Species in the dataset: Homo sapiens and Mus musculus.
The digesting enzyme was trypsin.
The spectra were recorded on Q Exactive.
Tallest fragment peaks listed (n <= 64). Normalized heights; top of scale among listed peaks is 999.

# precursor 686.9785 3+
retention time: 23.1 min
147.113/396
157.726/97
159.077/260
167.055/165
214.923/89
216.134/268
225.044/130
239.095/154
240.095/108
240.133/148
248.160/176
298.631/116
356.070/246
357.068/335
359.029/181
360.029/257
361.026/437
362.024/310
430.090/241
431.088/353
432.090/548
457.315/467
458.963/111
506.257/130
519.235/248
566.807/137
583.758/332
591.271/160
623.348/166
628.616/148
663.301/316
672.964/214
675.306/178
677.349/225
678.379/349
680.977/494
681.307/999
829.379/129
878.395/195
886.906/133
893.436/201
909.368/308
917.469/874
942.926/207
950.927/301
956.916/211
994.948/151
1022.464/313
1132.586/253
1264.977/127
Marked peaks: {"147.113": "y1", "159.077": "b2", "248.160": "y2", "519.235": "b9^2", "583.758": "b10^2", "591.271": "y15^3", "663.301": "y17^3", "677.349": "y6", "680.977": "prec-H2O^3", "681.307": "prec-NH3^3", "829.379": "y14^2", "909.368": "b8", "950.927": "y16^2", "956.916": "b17^2", "1022.464": "y9"}
Rank 1: ASENNENKKETDEVSNTK and a sodium ion in place of a proton (+21.982 Da), position not fixed by the fragments, probability 0.40 / none of these, probability 0.60